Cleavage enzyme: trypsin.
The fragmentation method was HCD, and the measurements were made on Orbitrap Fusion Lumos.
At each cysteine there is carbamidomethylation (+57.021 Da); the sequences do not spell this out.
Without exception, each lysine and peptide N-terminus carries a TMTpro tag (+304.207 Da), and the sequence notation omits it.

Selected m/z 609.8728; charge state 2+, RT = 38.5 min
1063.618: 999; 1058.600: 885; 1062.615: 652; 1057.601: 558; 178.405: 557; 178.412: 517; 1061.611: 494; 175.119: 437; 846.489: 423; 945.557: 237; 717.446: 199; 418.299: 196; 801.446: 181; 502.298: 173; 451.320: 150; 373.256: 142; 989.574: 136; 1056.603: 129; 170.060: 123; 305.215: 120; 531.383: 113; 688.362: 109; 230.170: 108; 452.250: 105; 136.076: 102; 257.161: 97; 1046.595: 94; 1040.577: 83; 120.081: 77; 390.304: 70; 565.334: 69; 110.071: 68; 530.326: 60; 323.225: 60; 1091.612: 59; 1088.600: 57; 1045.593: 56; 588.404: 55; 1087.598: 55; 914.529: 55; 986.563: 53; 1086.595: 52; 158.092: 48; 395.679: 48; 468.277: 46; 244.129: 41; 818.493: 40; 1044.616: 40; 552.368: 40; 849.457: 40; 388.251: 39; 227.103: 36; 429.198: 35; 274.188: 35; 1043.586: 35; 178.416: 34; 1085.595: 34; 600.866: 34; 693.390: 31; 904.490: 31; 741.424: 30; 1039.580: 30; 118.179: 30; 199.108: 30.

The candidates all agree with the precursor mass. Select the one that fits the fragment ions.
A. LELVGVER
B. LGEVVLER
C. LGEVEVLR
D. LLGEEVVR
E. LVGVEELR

Answer: D
Compare the matched b and y ions: 4 for A, 4 for B, 4 for C, 13 for D and 4 for E.

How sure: 0.99
Annotation:
ion	m/z
y1-NH3	158.092
y1	175.119
y2-NH3	257.161
y2	274.188
cleaved tag	305.215
y3	373.256
a1	390.304
b1	418.299
int. LGEE	429.198
y4	502.298
b2	531.383
b3	588.404
parent-H2O++	600.866
y6	688.362
b4	717.446
y7	801.446
a5	818.493
b5	846.489
b6	945.557
b7	1044.616